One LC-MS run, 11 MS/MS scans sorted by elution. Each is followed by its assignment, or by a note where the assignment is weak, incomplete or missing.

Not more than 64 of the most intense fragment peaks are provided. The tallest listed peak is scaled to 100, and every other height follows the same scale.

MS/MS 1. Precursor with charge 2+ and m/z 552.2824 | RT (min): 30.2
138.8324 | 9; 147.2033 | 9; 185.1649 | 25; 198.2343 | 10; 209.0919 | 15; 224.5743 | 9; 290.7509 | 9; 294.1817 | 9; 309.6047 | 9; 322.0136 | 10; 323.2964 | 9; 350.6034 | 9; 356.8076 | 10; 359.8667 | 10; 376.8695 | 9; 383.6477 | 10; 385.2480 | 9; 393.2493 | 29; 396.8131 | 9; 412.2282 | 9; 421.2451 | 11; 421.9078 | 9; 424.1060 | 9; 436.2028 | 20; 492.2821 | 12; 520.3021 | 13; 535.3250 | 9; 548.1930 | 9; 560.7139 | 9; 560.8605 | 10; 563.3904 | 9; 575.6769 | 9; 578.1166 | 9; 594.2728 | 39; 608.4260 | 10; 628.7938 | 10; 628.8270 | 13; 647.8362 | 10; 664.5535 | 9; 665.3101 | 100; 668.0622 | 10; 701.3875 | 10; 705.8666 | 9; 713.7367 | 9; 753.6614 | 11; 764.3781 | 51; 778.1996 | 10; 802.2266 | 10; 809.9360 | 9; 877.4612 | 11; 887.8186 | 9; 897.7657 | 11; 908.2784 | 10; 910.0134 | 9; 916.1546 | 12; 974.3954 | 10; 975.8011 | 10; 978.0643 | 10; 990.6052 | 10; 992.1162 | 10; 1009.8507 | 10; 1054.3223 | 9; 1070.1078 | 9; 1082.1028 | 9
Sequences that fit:
  EPIVASASSDK (prob. 0.99)
Modifications: none | Bonds covered: 5 of 10
What each peak is:
b2-H2O 209.0919
b4-H2O 421.2451
y4 436.2028
b5-H2O 492.2821
y6 594.2728
y7 665.3101
y8 764.3781
y9 877.4612

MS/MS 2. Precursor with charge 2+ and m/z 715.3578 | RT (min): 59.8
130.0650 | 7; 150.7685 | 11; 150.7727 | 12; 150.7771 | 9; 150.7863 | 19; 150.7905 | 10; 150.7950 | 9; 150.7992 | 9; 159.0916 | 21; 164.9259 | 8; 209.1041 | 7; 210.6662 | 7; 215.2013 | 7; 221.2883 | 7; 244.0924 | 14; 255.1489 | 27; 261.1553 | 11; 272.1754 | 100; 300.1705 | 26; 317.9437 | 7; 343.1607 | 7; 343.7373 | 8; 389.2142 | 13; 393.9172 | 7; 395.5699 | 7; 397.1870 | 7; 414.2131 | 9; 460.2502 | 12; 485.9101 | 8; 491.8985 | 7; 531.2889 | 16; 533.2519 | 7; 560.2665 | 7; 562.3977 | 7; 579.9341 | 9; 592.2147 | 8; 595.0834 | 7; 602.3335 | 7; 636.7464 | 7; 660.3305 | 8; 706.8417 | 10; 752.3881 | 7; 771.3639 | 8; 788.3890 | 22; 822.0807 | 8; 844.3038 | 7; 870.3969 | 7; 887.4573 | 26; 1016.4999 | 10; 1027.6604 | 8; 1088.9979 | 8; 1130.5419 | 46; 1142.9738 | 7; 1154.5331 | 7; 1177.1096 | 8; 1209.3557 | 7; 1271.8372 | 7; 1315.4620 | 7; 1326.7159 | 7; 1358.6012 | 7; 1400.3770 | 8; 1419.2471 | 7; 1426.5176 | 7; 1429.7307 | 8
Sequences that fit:
  WINEVQEAAQNK (prob. 0.99)
Modifications: none | Bonds covered: 9 of 11
What each peak is:
imm. W 159.0916
internal NE 244.0924
y2 261.1553
a2 272.1754
b2 300.1705
internal NEV 343.1607
y3 389.2142
b3-NH3 397.1870
b3 414.2131
y4 460.2502
y5 531.2889
y6 660.3305
precursor-NH3++ 706.8417
y7-NH3 771.3639
y7 788.3890
y8 887.4573
y9 1016.4999
y10 1130.5419

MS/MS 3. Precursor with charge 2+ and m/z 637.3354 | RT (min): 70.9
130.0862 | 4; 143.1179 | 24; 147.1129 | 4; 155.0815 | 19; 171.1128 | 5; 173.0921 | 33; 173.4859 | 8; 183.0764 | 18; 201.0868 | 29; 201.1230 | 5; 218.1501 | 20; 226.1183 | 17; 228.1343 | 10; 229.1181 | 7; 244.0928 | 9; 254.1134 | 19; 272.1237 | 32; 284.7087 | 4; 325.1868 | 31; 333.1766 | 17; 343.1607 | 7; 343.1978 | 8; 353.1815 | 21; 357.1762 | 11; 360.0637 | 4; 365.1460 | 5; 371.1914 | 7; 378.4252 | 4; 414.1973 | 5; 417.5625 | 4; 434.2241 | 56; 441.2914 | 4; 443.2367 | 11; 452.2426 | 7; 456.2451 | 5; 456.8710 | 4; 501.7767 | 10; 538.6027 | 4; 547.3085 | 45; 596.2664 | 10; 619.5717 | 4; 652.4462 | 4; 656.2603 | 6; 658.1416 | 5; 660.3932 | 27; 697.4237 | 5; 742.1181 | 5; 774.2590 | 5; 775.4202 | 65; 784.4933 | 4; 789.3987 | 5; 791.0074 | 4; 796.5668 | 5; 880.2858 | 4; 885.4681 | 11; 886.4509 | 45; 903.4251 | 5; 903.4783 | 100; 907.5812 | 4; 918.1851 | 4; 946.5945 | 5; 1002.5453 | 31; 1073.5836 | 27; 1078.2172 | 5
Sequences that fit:
  EAAVQDIITDAK (prob. 0.99)
Modifications: none | Bonds covered: 10 of 11
What each peak is:
y1-NH3 130.0862
internal AV-CO 143.1179
y1 147.1129
internal AV 171.1128
a2 173.0921
b2-H2O 183.0764
b2 201.0868
y2-NH3 201.1230
y2 218.1501
internal VQ 228.1343
internal DI 229.1181
internal QD 244.0928
b3-H2O 254.1134
b3 272.1237
y3 333.1766
internal VQD 343.1607
a4 343.1978
b4-H2O 353.1815
internal QDI 357.1762
b4 371.1914
internal AVQD 414.1973
y4 434.2241
y8-H2O++ 443.2367
y8++ 452.2426
internal VQDI 456.2451
y9++ 501.7767
y5 547.3085
b6-H2O 596.2664
y6 660.3932
y7 775.4202
y8-H2O 885.4681
y8-NH3 886.4509
y8 903.4783
y9 1002.5453
y10 1073.5836

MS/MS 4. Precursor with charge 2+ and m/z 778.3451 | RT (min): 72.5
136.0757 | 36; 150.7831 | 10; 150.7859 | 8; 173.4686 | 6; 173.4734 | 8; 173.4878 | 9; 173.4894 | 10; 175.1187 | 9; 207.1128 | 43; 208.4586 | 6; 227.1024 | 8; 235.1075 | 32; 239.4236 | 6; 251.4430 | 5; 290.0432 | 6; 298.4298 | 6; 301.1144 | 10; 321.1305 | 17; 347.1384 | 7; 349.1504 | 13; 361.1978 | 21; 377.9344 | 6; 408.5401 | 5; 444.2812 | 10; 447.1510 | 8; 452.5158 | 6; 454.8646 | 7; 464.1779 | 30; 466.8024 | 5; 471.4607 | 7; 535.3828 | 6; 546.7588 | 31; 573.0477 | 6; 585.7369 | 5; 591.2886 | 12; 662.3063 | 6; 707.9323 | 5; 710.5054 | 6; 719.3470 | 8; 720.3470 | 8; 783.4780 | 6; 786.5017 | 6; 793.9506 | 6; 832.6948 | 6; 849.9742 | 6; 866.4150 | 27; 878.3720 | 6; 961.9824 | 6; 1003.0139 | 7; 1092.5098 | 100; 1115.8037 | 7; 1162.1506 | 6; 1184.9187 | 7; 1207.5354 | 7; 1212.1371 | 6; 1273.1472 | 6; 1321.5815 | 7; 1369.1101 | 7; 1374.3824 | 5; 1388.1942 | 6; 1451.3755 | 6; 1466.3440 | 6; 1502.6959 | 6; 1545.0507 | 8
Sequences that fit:
  YANDPEFQTEWR (prob. 0.99)
Modifications: none | Bonds covered: 8 of 11
What each peak is:
imm. Y 136.0757
y1 175.1187
a2 207.1128
internal PE 227.1024
b2 235.1075
internal AND 301.1144
b3 349.1504
y2 361.1978
b4-NH3 447.1510
b4 464.1779
y8++ 546.7588
y4 591.2886
y5 719.3470
y6 866.4150
y8 1092.5098
y9 1207.5354
y10 1321.5815

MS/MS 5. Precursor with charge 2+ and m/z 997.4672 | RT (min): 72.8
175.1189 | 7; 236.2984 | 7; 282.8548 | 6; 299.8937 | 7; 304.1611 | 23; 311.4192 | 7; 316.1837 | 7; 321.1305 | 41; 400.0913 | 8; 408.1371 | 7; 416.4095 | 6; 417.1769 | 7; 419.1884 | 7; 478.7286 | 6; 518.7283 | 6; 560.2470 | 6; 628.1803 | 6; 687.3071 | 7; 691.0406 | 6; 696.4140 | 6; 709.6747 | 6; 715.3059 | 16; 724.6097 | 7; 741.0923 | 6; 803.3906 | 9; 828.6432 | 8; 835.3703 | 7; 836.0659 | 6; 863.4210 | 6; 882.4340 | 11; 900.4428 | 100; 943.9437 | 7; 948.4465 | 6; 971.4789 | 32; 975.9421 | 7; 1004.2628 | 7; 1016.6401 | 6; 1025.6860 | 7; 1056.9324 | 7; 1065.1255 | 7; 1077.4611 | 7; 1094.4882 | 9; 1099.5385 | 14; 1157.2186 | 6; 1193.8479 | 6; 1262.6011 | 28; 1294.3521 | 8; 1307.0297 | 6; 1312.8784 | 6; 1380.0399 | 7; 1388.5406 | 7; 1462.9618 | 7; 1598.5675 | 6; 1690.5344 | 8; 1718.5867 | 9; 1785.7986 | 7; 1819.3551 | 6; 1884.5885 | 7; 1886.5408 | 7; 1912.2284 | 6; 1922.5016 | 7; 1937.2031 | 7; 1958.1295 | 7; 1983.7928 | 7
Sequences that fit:
  GFDAGANVYQAPPSSLDER (prob. 0.90)
Modifications: none | Bonds covered: 8 of 18
What each peak is:
y1 175.1189
y2 304.1611
y3 419.1884
b8-NH3 715.3059
y7 803.3906
y8-H2O 882.4340
y8 900.4428
y9 971.4789
b11-NH3 1077.4611
b11 1094.4882
y10 1099.5385
y11 1262.6011

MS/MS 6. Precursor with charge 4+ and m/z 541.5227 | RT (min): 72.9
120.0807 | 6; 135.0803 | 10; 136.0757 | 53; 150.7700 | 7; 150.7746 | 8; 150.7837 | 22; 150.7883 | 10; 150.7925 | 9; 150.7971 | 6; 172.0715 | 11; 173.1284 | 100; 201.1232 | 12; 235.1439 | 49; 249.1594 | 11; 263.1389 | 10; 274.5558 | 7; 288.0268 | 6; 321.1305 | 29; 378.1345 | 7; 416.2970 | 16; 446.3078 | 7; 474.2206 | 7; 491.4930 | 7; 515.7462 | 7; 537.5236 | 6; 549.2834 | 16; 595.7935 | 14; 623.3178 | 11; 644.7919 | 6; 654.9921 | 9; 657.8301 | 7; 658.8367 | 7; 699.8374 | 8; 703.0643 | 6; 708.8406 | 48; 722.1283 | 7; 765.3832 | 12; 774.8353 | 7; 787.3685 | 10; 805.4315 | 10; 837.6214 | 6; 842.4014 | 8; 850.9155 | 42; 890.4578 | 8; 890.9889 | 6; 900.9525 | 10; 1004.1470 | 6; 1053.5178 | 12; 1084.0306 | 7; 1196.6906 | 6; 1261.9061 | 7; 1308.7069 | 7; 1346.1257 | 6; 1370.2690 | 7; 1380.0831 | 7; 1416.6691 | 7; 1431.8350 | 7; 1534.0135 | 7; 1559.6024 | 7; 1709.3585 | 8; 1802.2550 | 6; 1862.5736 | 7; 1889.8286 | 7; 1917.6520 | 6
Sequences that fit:
  SIYVGNLPEHYTEEDLRK (prob. 0.90)
Modifications: none | Bonds covered: 8 of 17
What each peak is:
imm. Y 136.0757
internal GN 172.0715
a2 173.1284
b2 201.1232
internal YV-CO 235.1439
internal YV 263.1389
y3 416.2970
y16++++ 491.4930
y9++ 595.7935
y16+++ 654.9921
y11-H2O++ 699.8374
y11++ 708.8406
y12++ 765.3832
y14-NH3++ 842.4014
y14++ 850.9155
y7 890.4578
y8 1053.5178
y11 1416.6691

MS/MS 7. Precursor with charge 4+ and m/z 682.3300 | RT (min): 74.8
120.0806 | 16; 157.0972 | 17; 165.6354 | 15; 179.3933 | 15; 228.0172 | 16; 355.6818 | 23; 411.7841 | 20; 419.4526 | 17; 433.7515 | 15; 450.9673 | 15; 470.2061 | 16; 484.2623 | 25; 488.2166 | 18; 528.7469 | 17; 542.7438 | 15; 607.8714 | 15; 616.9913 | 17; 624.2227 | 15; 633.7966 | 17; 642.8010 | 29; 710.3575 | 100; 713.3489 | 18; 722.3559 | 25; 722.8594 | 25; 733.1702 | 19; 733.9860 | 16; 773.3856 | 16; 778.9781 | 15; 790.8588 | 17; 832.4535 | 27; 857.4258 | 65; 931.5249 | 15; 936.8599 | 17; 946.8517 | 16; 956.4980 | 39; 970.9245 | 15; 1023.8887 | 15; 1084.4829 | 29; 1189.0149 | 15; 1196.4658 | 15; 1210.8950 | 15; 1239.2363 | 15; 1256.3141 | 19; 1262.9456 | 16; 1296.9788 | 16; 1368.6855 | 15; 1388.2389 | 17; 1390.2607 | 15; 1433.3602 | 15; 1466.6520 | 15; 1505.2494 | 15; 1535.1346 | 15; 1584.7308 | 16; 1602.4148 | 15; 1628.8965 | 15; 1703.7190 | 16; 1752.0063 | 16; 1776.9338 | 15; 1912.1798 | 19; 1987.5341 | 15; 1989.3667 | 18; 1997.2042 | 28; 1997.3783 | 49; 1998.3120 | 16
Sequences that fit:
  VGQQNGHASGFVTPAM[+15.9949]TAVFPEAHTR (prob. 0.60)
  something unlisted (prob. 0.40)
What each peak is:
imm. F 120.0806
b2 157.0972
y6++ 355.6818
y4 484.2623
internal PAM[+15.9949]TA 488.2166
b13-NH3++ 633.7966
y6 710.3575
y13-H2O++ 713.3489
y13++ 722.3559
y13++ isotope 722.8594
y7 857.4258
y8 956.4980

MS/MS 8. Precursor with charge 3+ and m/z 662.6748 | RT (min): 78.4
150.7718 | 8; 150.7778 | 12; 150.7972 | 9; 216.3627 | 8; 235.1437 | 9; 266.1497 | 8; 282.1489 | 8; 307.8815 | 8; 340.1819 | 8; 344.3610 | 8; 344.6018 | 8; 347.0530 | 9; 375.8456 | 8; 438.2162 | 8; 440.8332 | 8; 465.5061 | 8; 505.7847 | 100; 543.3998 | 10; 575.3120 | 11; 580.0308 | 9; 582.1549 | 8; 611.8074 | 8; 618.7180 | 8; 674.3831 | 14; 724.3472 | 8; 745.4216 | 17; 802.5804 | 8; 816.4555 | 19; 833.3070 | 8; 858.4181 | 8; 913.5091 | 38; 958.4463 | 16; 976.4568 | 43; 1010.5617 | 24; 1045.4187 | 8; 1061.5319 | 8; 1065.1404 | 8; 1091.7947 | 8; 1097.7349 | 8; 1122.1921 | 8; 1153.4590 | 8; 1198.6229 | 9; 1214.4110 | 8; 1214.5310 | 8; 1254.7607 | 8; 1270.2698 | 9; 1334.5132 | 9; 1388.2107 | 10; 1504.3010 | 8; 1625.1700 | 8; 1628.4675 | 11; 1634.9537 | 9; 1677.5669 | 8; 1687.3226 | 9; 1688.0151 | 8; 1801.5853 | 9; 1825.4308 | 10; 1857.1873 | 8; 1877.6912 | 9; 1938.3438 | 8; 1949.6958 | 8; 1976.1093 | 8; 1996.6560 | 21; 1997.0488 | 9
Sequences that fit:
  SAFTHLM[+15.9949]TAPPAAVTEAVR (prob. 0.90)
Modifications: oxidation on M7 | Bonds covered: 6 of 18
What each peak is:
internal APP 266.1497
y10++ 505.7847
y5 575.3120
y6 674.3831
y7 745.4216
y8 816.4555
y9 913.5091
b9-H2O 958.4463
b9 976.4568
y10 1010.5617

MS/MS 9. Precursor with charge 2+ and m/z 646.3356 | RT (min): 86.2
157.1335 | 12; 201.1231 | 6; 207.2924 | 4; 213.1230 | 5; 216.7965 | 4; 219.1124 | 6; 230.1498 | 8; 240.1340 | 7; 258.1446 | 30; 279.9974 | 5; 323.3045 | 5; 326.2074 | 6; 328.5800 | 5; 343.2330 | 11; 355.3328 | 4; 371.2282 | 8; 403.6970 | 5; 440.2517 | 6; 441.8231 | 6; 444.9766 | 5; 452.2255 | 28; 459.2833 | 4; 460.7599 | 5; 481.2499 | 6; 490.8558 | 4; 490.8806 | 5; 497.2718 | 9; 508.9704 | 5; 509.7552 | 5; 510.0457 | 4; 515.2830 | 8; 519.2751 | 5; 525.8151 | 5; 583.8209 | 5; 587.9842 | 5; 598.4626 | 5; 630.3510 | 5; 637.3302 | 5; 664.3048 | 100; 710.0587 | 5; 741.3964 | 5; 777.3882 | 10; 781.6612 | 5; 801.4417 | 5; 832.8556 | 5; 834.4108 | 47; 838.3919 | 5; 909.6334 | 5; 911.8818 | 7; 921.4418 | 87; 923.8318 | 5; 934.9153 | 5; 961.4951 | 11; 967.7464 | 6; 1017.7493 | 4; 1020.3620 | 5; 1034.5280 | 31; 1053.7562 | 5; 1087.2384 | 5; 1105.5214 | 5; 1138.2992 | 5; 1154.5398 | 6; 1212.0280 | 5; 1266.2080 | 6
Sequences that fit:
  SGILSGLPDGYGR (prob. 0.99)
Modifications: none | Bonds covered: 6 of 12
What each peak is:
internal LS 201.1231
a3 230.1498
b3-H2O 240.1340
b3 258.1446
a4 343.2330
b4 371.2282
b5-H2O 440.2517
y4 452.2255
b6-H2O 497.2718
b6 515.2830
precursor-H2O++ 637.3302
y6 664.3048
y7 777.3882
y8 834.4108
y9 921.4418
y10 1034.5280

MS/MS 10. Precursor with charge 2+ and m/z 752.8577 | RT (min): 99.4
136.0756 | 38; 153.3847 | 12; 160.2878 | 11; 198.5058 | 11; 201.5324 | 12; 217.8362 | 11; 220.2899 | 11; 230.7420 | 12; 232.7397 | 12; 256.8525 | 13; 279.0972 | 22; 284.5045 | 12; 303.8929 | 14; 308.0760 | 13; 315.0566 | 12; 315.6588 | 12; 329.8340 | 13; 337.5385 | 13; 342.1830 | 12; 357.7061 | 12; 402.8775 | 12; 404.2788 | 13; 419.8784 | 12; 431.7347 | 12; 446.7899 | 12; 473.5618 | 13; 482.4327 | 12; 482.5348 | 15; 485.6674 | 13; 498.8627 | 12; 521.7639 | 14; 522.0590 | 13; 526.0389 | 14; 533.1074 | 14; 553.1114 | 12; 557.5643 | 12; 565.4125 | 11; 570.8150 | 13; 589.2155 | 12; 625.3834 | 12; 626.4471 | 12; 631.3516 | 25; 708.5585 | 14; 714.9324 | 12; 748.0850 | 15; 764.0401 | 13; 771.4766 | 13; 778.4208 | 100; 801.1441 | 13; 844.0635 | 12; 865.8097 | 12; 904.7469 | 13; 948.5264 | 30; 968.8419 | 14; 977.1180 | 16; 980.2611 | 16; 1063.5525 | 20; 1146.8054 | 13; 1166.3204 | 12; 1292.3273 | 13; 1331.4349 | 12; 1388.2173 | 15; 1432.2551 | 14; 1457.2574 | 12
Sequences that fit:
  YDYDGIFGTALNR (prob. 0.90)
Modifications: none | Bonds covered: 5 of 12
What each peak is:
imm. Y 136.0756
b2 279.0972
y6 631.3516
y7 778.4208
y9 948.5264
y10 1063.5525

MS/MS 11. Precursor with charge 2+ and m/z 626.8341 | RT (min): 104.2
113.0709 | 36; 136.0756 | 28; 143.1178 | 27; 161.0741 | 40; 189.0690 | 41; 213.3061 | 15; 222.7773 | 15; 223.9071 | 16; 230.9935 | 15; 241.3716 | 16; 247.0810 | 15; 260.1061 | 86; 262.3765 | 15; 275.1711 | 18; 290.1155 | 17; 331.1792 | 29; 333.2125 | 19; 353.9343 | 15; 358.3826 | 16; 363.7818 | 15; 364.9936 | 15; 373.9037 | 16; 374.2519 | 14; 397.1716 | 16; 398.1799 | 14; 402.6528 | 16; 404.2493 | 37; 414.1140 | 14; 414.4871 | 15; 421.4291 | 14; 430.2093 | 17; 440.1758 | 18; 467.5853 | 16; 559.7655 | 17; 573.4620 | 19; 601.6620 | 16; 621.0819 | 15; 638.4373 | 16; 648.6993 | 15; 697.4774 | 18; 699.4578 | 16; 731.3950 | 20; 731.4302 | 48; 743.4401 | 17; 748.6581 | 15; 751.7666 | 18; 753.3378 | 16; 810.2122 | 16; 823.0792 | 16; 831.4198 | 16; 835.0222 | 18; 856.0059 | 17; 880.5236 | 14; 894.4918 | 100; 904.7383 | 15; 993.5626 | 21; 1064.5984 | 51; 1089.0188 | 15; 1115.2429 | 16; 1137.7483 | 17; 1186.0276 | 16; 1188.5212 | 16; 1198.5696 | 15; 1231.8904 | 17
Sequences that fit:
  GMAVYDVLASVK (prob. 0.99)
Modifications: none | Bonds covered: 6 of 11
What each peak is:
imm. Y 136.0756
a2 161.0741
b2 189.0690
b3 260.1061
y3 333.2125
y4 404.2493
y7 731.4302
y8 894.4918
y9 993.5626
y10 1064.5984

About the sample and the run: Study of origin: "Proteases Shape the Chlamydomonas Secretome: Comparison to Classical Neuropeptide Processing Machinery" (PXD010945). The sample was taken from Chlamydomonas reinhardtii. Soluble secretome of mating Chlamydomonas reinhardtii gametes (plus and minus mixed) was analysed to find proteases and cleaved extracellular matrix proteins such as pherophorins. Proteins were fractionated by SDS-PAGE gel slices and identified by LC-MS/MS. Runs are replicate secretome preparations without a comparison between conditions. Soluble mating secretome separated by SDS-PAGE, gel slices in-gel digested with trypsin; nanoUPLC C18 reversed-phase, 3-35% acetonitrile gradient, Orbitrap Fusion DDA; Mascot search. Recorded for this sample: material: soluble secretome of mating gametes; extract: SDS-PAGE gel slice, tryptic digest. Proteins were digested with trypsin. The peptides were measured on Orbitrap Fusion.